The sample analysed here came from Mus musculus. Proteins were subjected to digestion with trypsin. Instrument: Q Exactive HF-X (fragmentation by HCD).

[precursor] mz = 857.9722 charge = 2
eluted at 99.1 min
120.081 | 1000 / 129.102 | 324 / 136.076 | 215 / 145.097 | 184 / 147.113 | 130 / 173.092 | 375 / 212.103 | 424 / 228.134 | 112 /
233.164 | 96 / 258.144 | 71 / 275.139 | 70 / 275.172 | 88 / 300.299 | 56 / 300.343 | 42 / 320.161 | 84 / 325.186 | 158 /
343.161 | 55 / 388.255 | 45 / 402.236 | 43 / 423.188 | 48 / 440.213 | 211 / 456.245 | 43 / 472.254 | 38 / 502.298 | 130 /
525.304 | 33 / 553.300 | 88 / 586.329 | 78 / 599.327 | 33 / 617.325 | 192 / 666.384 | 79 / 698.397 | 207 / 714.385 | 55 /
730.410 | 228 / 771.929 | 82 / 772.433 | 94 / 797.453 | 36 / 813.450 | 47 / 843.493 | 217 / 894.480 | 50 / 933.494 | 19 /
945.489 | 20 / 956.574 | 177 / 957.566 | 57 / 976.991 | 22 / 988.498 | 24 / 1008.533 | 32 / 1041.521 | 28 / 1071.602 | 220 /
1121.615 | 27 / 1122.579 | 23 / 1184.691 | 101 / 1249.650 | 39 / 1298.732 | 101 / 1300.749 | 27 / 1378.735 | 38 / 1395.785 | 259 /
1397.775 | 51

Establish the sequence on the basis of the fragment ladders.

The neutral mass of the precursor (m/z 857.9722, 2+) is 1713.930 Da.

Take water plus a proton (19.018) as the start and read the y series from the C-terminus:
y1 147.113: +128.095 = K
y2 275.172: +128.059 = Q
y3 388.255: +113.083 = L/I
y4 502.298: +114.043 = N
y5 617.325: +115.027 = D
y6 730.410: +113.085 = L/I
y7 843.493: +113.083 = L/I
y8 956.574: +113.081 = L/I
y9 1071.602: +115.028 = D
y10 1184.691: +113.089 = L/I
y11 1298.732: +114.041 = N
y12 1395.785: +97.053 = P
Gap between the last y ion and the whole peptide (MH+): 319.15 = a gap that could be R + Y

b series, N-terminal end first, starting from the mass of a proton (1.007):
b2 173.092: +172.085 = a gap that could be A + T
b3 320.161: +147.069 = F

What the steps support is [172.085 Da]FPNLDLLLDNLQK; they leave the rest open. L stands for leucine or isoleucine, which have the same mass.

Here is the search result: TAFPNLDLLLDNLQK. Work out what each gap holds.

172.085 = TA (calculated 172.085)
The peptide's calculated mass is 1713.930 Da.

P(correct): 99%
Labelled peaks: {"120.08": "Imm-F", "129.10": "y1-H2O", "145.10": "a2", "147.11": "y1", "173.09": "b2", "212.10": "int(PN)", "228.13": "int(NL)", "258.14": "y2-NH3", "275.17": "y2", "320.16": "b3", "325.19": "int(PNL)", "343.16": "int(NLD)", "388.26": "y3", "440.21": "int(PNLD)", "456.25": "int(NLDL)", "472.25": "int(FPNL)", "502.30": "y4", "553.30": "int(PNLDL)", "617.33": "y5", "666.38": "int(PNLDLL)", "698.40": "y12^2", "730.41": "y6", "771.93": "y13^2", "772.43": "y13^2 iso1", "843.49": "y7", "956.57": "y8", "1071.60": "y9", "1184.69": "y10", "1298.73": "y11", "1395.79": "y12"}